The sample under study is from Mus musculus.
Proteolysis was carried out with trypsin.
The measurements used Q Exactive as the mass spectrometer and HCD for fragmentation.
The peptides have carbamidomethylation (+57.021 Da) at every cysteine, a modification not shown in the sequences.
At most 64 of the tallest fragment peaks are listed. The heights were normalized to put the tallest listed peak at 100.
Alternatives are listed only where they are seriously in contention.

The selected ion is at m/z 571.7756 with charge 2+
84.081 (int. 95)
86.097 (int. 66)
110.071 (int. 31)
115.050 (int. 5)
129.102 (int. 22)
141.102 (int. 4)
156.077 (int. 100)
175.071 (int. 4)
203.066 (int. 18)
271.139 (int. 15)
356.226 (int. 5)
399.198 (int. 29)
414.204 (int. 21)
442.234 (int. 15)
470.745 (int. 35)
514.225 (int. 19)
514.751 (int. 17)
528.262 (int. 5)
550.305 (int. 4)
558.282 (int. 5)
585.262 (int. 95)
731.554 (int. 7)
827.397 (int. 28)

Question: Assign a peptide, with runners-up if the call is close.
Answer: SDLK[GG]ADSGVH [very strong]

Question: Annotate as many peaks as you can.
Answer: 86.097 = imm L/I; 110.071 = imm H; 156.077 = y1; 175.071 = a2; 203.066 = b2; 399.198 = y4; 414.204 = y7++; 470.745 = y8++; 514.225 = y5; 528.262 = y9++; 558.282 = b4; 585.262 = y6; 827.397 = y7